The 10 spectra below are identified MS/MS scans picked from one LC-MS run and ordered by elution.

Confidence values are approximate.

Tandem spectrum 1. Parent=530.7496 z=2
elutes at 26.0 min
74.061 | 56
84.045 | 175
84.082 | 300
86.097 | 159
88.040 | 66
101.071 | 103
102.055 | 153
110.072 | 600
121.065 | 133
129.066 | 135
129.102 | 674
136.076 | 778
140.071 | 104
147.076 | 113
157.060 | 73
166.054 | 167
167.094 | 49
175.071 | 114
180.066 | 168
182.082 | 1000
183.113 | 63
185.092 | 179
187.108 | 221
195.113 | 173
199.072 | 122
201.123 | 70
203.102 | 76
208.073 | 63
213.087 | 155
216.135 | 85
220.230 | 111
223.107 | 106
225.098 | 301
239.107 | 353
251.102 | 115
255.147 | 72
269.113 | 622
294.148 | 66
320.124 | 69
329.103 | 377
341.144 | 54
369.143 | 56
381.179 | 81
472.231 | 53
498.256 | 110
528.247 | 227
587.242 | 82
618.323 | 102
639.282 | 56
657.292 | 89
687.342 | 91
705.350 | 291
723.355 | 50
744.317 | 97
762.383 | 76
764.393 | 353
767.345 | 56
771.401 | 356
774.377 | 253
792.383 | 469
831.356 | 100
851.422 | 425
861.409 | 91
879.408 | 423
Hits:
1. STRSVSSSSY (0.90)
Elemental formula: C42H69N13O19
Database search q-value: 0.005
Source protein: Vimentin (VIM, P08670)
Taxon: Homo sapiens
Peak annotations: y1 +Y 182.082; y2 +S 269.113; b6 618.323; b7 +S 705.350; b8 +S 792.383; b9 +S 879.408; y2-H2O 251.102; b7-H2O 687.342; b8-H2O 774.377; b9-H2O 861.409; a8 764.393; a9 851.422; Imm-T 74.061; Imm-Y 136.076

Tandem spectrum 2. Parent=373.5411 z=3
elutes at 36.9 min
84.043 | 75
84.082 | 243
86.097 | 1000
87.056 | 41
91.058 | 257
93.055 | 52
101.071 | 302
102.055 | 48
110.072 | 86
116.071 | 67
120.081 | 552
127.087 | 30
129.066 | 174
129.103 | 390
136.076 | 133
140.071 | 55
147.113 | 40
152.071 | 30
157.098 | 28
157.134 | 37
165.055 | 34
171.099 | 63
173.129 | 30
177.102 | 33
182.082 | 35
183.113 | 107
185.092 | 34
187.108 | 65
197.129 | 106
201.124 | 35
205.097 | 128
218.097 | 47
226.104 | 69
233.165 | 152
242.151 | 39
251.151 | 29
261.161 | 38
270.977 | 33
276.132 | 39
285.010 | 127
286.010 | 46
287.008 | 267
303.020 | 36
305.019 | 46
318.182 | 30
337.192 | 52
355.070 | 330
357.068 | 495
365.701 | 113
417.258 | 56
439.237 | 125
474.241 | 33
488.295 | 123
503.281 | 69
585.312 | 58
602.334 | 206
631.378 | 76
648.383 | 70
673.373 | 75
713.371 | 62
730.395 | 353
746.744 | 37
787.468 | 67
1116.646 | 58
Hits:
1. GALFGANANRK (0.99)
Elemental formula: C48H79N17O14
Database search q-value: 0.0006
Source protein: V-type proton ATPase subunit E 1 (ATP6V1E1, P36543)
Taxon: Homo sapiens
Peak annotations: y1 +K 147.113; y3 +NR 417.258; y4 +A 488.295; y5 +N 602.334; y6 +A 673.373; y6++ 337.192; y7 +G 730.395; y7++ 365.701; y8++ +F 439.237; b2 +GA 129.066; b3 +L 242.151; y1-H2O 129.103; y5-NH3 585.312; y7-NH3 713.371; a2 101.071; FG-CO internal 177.102; FG internal 205.097; LF-CO internal 233.165; LF internal 261.161; LFG internal 318.182; Imm-K-NH3 84.082; Imm-L/I 86.097; Imm-N 87.056; Imm-F 120.081

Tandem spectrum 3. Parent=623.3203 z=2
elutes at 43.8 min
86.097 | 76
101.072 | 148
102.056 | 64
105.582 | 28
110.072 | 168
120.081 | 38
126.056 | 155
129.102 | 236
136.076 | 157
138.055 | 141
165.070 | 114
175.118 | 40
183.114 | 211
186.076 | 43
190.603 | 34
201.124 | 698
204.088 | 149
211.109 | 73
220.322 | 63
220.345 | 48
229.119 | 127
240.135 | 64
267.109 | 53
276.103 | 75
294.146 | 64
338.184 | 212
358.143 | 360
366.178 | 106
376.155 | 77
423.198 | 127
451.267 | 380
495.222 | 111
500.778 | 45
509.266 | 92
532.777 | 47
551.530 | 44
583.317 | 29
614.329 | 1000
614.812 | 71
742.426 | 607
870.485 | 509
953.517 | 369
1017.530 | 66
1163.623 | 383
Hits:
1. EVM[Oxidation]QKYIRY (0.99)
Elemental formula: C56H88N14O16S
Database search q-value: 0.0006
Source protein: tRNA-dihydrouridine(20) synthase [NAD(P)+]-like (DUS2, Q9NX74)
Taxon: Homo sapiens
Peak annotations: y2 +RY 338.184; y3 +I 451.267; y4 +Y 614.329; y5 +K 742.426; y6 +Q 870.485; y7 +M[Oxidation] 1017.530; y7++ 509.266; b2 +EV 229.119; b3 +M[Oxidation] 376.155; b8++ 532.777; y7-CH4SO 953.517; b2-H2O 211.109; b3-H2O 358.143; a1 102.056; a2 201.124; p-NH3++ 614.812; M[Oxidation]Q internal 276.103; Imm-L/I 86.097; Imm-Q 101.072; Imm-Y 136.076

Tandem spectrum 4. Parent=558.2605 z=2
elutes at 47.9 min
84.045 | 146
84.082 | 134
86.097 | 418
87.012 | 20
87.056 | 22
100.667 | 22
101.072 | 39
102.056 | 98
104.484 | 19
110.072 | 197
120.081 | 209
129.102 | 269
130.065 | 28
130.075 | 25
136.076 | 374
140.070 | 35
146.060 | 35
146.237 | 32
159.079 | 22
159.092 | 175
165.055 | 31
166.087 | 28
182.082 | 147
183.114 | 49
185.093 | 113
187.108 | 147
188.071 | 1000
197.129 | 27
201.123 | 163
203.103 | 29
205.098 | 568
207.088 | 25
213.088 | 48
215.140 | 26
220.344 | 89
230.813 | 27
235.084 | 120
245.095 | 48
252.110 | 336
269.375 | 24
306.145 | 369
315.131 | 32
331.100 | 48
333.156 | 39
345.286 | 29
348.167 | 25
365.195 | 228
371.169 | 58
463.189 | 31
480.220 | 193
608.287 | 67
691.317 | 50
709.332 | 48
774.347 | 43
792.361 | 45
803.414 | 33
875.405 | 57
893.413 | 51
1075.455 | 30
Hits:
1. NHIDQTTTW (0.99)
Elemental formula: C48H70N14O17
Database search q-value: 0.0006
Source protein: Transcriptional coactivator YAP1 (YAP1, P46937)
Taxon: Homo sapiens
Peak annotations: y1 +W 205.098; y2 +T 306.145; b2 +NH 252.110; b3 +I 365.195; b4 +D 480.220; b5 +Q 608.287; b6 +T 709.332; b2-NH3 235.084; b3-NH3 348.167; b4-NH3 463.189; b6-H2O 691.317; b7-H2O 792.361; b8-H2O 893.413; a1 87.056; TT-H2O internal 185.093; TT internal 203.103; Imm-Q-NH3 84.045; Imm-L/I 86.097; Imm-Q 101.072; Imm-H 110.072; Imm-W 159.092

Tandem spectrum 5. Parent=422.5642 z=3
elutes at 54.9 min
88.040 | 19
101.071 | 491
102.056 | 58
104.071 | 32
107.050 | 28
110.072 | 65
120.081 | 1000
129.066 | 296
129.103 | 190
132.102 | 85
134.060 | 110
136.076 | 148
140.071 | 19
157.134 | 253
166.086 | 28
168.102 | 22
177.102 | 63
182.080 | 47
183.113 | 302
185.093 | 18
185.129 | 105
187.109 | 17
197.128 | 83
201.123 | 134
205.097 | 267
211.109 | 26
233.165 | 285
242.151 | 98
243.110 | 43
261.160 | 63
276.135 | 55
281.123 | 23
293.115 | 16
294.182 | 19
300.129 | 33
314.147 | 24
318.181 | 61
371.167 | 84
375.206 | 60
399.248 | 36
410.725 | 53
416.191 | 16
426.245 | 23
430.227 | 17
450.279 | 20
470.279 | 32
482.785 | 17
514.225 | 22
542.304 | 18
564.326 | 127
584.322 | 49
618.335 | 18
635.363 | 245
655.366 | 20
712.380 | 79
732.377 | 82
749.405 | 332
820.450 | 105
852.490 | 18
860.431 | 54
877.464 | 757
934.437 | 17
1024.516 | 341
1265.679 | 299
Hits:
1. GALFGANANRKF (0.99)
Elemental formula: C57H88N18O15
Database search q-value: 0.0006
Source protein: V-type proton ATPase subunit E 1 (ATP6V1E1, P36543)
Taxon: Homo sapiens
Peak annotations: y1 +F 166.086; y2 +K 294.182; y3 +R 450.279; y4 +N 564.326; y5 +A 635.363; y5++ 318.181; y6 +N 749.405; y6++ 375.206; y7 +A 820.450; y7++ 410.725; y8 +G 877.464; b2 +GA 129.066; b3 +L 242.151; y5-NH3 618.335; y6-NH3 732.377; y8-NH3 860.431; a2 101.071; p 1265.679; AL-CO internal 157.134; FG-CO internal 177.102; AL internal 185.129; FG internal 205.097; LF-CO internal 233.165; GAN internal 243.110; LF internal 261.160; FGA internal 276.135; NAN internal 300.129; GANA internal 314.147; ANAN internal 371.167; NRK internal 399.248; Imm-F 120.081

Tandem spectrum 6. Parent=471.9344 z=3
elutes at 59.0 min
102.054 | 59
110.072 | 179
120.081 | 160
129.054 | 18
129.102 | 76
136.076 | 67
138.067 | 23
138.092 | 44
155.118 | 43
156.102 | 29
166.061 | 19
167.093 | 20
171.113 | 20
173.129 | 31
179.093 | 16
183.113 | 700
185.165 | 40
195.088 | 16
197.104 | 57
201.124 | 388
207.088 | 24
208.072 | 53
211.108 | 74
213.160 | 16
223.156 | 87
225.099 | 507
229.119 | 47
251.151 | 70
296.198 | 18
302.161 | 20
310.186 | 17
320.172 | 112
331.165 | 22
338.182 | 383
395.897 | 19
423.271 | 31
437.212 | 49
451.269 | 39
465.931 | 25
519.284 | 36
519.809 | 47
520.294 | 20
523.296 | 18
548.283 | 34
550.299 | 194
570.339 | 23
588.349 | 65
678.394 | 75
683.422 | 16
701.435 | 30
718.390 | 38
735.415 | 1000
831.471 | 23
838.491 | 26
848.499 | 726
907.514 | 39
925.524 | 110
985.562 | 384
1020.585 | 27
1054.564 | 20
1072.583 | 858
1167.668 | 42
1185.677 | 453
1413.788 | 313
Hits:
1. EVISHIGKLRDF (0.99)
Elemental formula: C64H104N18O18
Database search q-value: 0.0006
Source protein: Syntaxin-18 (STX18, Q9P2W9)
Taxon: Homo sapiens
Peak annotations: y3 +RDF 437.212; y4 +L 550.299; y5 +K 678.394; y6 +G 735.415; y7 +I 848.499; y8 +H 985.562; y9 +S 1072.583; y10 +I 1185.677; y10+++ 395.897; b2 +EV 229.119; y7-NH3 831.471; y10-H2O 1167.668; b2-H2O 211.108; b5-H2O 548.283; b7-H2O 718.390; a1 102.054; a2 201.124; p-H2O+++ 465.931; p 1413.788; IG internal 171.113; VI-CO internal 185.165; SH-CO internal 197.104; SH-H2O internal 207.088; VI internal 213.160; HI-CO internal 223.156; SH internal 225.099; HI internal 251.151; ISH-H2O internal 320.172; ISH internal 338.182; ISHI internal 451.269; Imm-H 110.072; Imm-F 120.081

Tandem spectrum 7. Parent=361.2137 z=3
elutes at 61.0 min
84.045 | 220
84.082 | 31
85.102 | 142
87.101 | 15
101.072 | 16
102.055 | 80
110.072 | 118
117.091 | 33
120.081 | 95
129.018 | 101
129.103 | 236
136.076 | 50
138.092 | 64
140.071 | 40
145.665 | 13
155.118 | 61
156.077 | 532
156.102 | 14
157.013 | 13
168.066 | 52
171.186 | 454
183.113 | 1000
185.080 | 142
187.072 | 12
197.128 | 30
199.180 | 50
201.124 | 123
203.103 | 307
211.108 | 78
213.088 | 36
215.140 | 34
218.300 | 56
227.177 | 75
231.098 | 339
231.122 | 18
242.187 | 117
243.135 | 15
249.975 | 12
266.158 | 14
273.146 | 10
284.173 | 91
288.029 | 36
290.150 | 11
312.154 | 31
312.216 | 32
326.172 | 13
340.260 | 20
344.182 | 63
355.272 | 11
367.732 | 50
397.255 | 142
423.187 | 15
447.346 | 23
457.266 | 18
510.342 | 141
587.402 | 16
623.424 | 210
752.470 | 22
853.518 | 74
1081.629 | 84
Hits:
1. EVTELLLKH (0.99)
Elemental formula: C49H84N12O15
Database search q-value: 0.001
Source protein: Poly [ADP-ribose] polymerase tankyrase-1 (TNKS, O95271)
Taxon: Homo sapiens
Peak annotations: y1 +H 156.077; y2 +K 284.173; y3 +L 397.255; y4 +L 510.342; y5 +L 623.424; y5++ 312.216; y6 +E 752.470; y7 +T 853.518; y6-H2O++ 367.732; b2-H2O 211.108; b3-H2O 312.154; a1 102.055; a2 201.124; p 1081.629; TEL-H2O internal 326.172; LLL internal 340.260; TEL internal 344.182; LLK internal 355.272; TELL internal 457.266; Imm-E-H2O 84.045; Imm-K-NH3 84.082; Imm-H 110.072

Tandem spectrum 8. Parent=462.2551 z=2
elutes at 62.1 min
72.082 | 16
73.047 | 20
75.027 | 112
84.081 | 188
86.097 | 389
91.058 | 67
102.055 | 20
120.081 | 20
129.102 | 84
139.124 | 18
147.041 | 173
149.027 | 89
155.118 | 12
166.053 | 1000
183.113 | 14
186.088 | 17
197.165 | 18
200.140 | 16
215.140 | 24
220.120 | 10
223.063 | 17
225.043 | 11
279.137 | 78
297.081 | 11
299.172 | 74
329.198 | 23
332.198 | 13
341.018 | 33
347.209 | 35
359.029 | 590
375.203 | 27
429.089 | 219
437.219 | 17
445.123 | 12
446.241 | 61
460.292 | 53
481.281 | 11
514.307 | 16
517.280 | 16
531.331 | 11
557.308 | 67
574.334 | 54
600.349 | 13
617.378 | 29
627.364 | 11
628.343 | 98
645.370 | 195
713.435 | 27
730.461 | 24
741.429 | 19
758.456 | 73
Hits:
1. KAFLNAIM[Oxidation] (0.99)
Elemental formula: C42H70N10O11S
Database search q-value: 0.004
Peak annotations: y1 +M[Oxidation] 166.053; y2 +I 279.137; b2 +KA 200.140; b3 +F 347.209; b4 +L 460.292; b5 +N 574.334; b6 +A 645.370; b7 +I 758.456; y1-CH4SO 102.055; y2-CH4SO 215.140; b2-NH3 183.113; b3-H2O 329.198; b5-NH3 557.308; b6-H2O 627.364; b6-NH3 628.343; b7-NH3 741.429; a6 617.378; a7 730.461; NA internal 186.088; LNA internal 299.172; AFL internal 332.198; FLN internal 375.203; AFLN internal 446.241; Imm-K-NH3 84.081; Imm-L/I 86.097; Imm-F 120.081

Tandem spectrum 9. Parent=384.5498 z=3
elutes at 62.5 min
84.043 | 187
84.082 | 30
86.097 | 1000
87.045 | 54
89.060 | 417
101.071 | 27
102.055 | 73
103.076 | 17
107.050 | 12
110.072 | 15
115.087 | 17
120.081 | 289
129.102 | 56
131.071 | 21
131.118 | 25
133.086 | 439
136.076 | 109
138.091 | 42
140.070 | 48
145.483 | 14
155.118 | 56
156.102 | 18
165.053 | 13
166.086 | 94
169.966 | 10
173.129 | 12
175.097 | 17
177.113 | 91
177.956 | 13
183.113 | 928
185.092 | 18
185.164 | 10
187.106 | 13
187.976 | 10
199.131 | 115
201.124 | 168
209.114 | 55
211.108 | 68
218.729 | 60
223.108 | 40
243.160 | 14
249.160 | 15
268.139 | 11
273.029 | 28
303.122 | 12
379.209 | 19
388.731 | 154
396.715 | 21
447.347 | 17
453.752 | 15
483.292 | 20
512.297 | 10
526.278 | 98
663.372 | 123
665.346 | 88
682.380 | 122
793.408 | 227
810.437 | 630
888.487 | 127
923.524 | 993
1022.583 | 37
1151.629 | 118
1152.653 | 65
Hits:
1. EVLQRFRGF (0.99)
Elemental formula: C53H82N16O13
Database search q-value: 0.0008
Source protein: Xaa-Pro dipeptidase (PEPD, P12955)
Taxon: Homo sapiens
Peak annotations: y1 +F 166.086; y2 +G 223.108; y3 +R 379.209; y4 +F 526.278; y5 +R 682.380; y6 +Q 810.437; y7 +L 923.524; y8 +V 1022.583; y5-NH3 665.346; y6-NH3 793.408; y7-NH3++ 453.752; b2-H2O 211.108; a1 102.055; a2 201.124; p 1151.629; Imm-E-H2O 84.043; Imm-L/I 86.097; Imm-Q 101.071; Imm-F 120.081

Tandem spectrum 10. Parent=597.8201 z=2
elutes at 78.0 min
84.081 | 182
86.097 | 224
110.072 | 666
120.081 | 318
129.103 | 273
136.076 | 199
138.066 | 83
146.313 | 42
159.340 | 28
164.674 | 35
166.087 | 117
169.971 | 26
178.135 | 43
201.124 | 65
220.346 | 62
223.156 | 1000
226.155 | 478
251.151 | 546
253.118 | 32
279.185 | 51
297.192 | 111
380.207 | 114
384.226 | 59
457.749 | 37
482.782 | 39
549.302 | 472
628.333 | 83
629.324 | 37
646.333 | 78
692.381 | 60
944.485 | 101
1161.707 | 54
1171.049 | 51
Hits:
1. HIFTFPKASF (0.90)
Elemental formula: C60H83N13O13
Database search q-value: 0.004
Source protein: E3 ubiquitin-protein ligase TRIM38 (TRIM38, O00635)
Taxon: Homo sapiens
Peak annotations: y1 +F 166.087; y2 +S 253.118; y5 +PKA 549.302; y8 +FTF 944.485; b2 +HI 251.151; b5 +FTF 646.333; b3-H2O 380.207; b5-H2O 628.333; a2 223.156; PK internal 226.155; PKA internal 297.192; PKAS internal 384.226; Imm-K-NH3 84.081; Imm-L/I 86.097; Imm-H 110.072; Imm-F 120.081

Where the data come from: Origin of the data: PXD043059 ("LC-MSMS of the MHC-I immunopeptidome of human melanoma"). Derived from Homo sapiens. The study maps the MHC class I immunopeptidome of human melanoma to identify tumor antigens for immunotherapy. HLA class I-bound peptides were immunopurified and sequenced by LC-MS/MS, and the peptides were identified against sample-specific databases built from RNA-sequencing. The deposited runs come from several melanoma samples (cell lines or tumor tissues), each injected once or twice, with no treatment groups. Sample details: extract: MHC class I immunoprecipitated peptides. Protease digestion: not performed. Instrument = orbitrap.